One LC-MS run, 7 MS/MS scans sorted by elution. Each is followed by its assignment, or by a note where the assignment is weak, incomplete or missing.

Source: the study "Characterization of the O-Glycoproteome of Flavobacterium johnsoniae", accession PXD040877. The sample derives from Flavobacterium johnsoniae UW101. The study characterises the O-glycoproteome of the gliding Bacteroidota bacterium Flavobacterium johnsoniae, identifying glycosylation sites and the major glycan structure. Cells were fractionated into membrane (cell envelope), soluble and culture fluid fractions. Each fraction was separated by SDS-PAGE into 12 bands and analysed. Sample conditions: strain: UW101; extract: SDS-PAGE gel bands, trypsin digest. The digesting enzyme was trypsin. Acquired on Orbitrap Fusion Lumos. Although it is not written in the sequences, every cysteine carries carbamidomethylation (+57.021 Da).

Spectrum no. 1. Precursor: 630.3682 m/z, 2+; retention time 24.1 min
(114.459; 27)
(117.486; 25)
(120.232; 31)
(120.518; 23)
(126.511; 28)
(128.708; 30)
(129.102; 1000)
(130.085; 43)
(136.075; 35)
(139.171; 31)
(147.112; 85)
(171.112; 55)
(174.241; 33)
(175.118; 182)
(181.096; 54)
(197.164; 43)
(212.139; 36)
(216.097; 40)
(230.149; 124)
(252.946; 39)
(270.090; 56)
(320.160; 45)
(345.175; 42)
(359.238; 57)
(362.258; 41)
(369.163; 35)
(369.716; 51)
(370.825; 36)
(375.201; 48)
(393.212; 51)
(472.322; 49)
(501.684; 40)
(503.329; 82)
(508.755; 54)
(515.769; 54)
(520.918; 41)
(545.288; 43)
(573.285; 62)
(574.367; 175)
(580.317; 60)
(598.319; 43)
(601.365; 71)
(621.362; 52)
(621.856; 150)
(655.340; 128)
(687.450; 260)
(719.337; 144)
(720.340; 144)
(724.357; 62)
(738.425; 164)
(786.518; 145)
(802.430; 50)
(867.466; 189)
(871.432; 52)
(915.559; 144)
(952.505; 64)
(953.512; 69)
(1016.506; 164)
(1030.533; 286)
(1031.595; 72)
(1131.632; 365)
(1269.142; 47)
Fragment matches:
  175.118 y(1)
  503.329 y(4)
  574.367 y(5)
  687.450 y(6)
  786.518 y(7)
  915.559 y(8)
  1131.632 y(10)
  230.149 b(2)
  345.175 b(3)
  573.285 b(5)
  212.139 b(2)-H2O
  545.288 a(5)
  621.362 p-H2O++
  621.856 p-NH3++
Peptide candidates: {"KTDEVIASLKR": 0.99}
Precursor error: -2.1 ppm
Share of listed intensity explained: 31%
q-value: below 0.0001
Measured neutral mass: 1258.722 Da
Stretches of unproven order: S8-K10
Apparently also in the isolation window: TKYEHELALR (2+), giving y(3) 359.238, b(3) 393.212, y(4) 472.322, y(5) 601.365, y(6) 738.425, y(7) 867.466, y(8) 1030.533

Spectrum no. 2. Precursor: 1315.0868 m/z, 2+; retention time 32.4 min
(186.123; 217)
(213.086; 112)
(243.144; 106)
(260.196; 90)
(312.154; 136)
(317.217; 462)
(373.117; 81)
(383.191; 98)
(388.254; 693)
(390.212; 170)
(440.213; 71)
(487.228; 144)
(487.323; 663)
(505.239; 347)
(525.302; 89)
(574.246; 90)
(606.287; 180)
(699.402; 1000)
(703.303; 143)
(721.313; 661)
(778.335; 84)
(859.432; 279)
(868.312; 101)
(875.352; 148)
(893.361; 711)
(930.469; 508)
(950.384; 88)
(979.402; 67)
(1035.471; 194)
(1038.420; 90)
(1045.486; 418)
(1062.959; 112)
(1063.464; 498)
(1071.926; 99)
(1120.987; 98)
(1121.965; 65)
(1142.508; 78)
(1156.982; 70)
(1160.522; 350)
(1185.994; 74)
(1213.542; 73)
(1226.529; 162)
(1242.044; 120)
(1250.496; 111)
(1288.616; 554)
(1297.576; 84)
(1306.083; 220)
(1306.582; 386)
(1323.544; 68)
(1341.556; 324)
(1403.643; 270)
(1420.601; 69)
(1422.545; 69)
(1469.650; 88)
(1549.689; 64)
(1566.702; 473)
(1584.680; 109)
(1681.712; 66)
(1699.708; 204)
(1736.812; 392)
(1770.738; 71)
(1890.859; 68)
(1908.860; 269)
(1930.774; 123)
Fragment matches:
  260.196 y(2)
  317.217 y(3)
  388.254 y(4)
  487.323 y(5)
  699.402 y(7)
  859.432 y(8)
  930.469 y(9)
  1045.486 y(10)
  1160.522 y(11)
  1288.616 y(12)
  1403.643 y(13)
  1566.702 y(14)
  1736.812 y(16)
  1908.860 y(18)
  390.212 b(4)
  505.239 b(5)
  606.287 b(6)
  721.313 b(7)
  778.335 b(8)
  893.361 b(9)
  950.384 b(10)
  1063.464 b(11)
  1226.529 b(12)
  1341.556 b(13)
  1469.650 b(14)
  1584.680 b(15)
  1699.708 b(16)
  1770.738 b(17)
  1930.774 b(18)
  1071.926 b(20)++
  1156.982 b(22)++
  1242.044 b(24)++
  1142.508 y(11)-H2O
  1549.689 y(14)-NH3
  1890.859 y(18)-H2O
  487.228 b(5)-H2O
  703.303 b(7)-H2O
  875.352 b(9)-H2O
  1323.544 b(13)-H2O
  1035.471 a(11)
  1306.083 p-H2O++
  1306.582 p-NH3++
  186.123 GK internal
  213.086 PD internal
  243.144 GGK internal
  312.154 PDV internal
  373.117 CPD internal
  383.191 PDVA internal
  440.213 PDVAG internal
Peptide candidates: {"FGGKDTDGDGIYDKDDACPDVAGLK": 0.99}
Precursor error: -2.3 ppm
Share of listed intensity explained: 91%
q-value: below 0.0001
Measured neutral mass: 2628.159 Da
Stretches of unproven order: F1-K4, P19-D20

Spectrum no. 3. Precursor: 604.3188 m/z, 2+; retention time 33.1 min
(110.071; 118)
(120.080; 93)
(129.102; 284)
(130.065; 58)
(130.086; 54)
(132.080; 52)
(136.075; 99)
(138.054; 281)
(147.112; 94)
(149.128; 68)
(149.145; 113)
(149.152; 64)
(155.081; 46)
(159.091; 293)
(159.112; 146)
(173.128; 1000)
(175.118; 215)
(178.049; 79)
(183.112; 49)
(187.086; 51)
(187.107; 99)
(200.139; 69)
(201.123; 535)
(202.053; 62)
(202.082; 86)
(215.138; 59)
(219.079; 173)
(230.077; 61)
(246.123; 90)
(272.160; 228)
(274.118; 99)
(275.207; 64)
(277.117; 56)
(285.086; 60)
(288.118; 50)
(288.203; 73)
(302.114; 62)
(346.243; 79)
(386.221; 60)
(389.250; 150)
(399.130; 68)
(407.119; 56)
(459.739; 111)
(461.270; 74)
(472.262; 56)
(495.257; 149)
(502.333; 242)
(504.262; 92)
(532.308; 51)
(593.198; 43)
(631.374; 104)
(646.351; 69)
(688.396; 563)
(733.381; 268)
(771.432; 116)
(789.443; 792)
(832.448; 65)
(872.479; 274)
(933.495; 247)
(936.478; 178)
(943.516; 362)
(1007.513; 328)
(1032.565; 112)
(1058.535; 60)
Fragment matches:
  175.118 y(1)
  288.203 y(2)
  389.250 y(3)
  502.333 y(4)
  631.374 y(5)
  688.396 y(6)
  789.443 y(7)
  936.478 y(8)
  1007.513 y(9)
  504.262 y(9)++
  201.123 b(2)
  272.160 b(3)
  771.432 y(7)-H2O
  386.221 y(7)-H2O++
  872.479 y(8)-CH4SO
  459.739 y(8)-H2O++
  943.516 y(9)-CH4SO
  472.262 y(9)-CH4SO++
  495.257 y(9)-H2O++
  183.112 b(2)-H2O
  173.128 a(2)
  215.138 IT internal
  219.079 AM[Oxidation] internal
  288.118 TGE internal
Peptide candidates: {"SLAM[Oxidation]TGEITLR": 0.99}
Precursor error: -4.0 ppm
Share of listed intensity explained: 60%
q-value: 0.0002
Measured neutral mass: 1206.623 Da
Stretches of unproven order: S1-L2

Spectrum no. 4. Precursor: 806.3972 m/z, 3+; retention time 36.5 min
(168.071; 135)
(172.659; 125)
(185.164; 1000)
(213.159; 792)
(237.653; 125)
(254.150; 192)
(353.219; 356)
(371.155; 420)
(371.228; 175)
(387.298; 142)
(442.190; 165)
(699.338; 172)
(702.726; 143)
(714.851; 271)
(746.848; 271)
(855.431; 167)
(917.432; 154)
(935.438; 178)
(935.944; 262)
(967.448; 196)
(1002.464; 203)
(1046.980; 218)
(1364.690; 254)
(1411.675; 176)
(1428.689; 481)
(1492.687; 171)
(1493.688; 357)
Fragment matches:
  699.338 y(6)
  855.431 y(8)
  1002.464 y(9)
  1492.687 y(13)
  746.848 y(13)++
  967.448 y(18)++
  213.159 b(2)
  1428.689 y(13)-CH4SO
  714.851 y(13)-CH4SO++
  935.438 y(18)-CH4SO++
  185.164 a(2)
  371.155 PSAD internal
  442.190 PSADA internal
  935.944 y(18)-CH4SO++ M+1
Peptide candidates: {"VIISAPSADAPM[Oxidation]FVM[Oxidation]GVNHETAK": 0.90}
Precursor error: -2.9 ppm
Share of listed intensity explained: 65%
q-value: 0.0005
Measured neutral mass: 2416.170 Da
Stretches of unproven order: V1-I2, I3-A5, P6-A10, P11-V14, G16-V17, N18-K23

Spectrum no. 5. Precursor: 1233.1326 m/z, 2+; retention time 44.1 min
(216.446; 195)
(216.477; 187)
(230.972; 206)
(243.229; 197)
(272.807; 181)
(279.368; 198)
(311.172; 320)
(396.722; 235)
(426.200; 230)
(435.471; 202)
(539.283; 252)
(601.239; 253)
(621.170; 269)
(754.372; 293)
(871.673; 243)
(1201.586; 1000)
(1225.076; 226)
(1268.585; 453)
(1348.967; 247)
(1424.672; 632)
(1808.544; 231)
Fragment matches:
  539.283 y(5)
  754.372 y(7)
  1268.585 y(13)
  1424.672 y(15)
  311.172 b(4)-H2O
Peptide candidates: {"AGSIINISSVVGVSGNAGQTNYAASK": 0.60}
Measured neutral mass: 2464.251 Da

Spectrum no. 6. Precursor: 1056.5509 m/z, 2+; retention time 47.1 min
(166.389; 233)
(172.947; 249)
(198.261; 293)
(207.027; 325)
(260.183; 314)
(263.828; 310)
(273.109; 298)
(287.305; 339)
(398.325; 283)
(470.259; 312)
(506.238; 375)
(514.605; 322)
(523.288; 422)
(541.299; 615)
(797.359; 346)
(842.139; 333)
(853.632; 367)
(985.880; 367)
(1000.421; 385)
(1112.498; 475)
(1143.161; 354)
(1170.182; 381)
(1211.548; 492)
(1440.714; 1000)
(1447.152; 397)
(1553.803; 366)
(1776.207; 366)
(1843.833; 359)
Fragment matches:
  506.238 y(4)
  797.359 y(7)
  1112.498 y(10)
  1440.714 y(13)
  1553.803 y(14)
  470.259 b(5)-H2O
  541.299 b(6)-H2O
Peptide candidates: {"TTLTAAITKVLSDAGYCQAK": 0.90}
Precursor error: -2.8 ppm
Share of listed intensity explained: 33%
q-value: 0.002
Measured neutral mass: 2111.087 Da
Stretches of unproven order: T1-A6, T8-V10, L11-D13, A14-Y16, C17-K20

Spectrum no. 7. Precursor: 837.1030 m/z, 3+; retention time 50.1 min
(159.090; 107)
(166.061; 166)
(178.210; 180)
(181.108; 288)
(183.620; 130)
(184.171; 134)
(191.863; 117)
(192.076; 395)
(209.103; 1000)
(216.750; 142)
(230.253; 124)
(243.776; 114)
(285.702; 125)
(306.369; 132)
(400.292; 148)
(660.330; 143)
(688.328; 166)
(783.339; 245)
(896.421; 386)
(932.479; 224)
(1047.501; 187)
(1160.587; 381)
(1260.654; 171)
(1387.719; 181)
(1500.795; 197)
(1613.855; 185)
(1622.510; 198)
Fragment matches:
  932.479 y(8)
  1047.501 y(9)
  1160.587 y(10)
  1387.719 y(12)
  1500.795 y(13)
  209.103 b(2)
  783.339 b(7)
  896.421 b(8)
  181.108 a(2)
  688.328 PDTFNI internal
Peptide candidates: {"AHPDTFNILLQVLDEGRLTDNK": 0.90}
Precursor error: -4.0 ppm
Share of listed intensity explained: 55%
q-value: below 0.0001
Measured neutral mass: 2508.287 Da
Stretches of unproven order: A1-H2, P3-N7, Q11-V12, E15-K22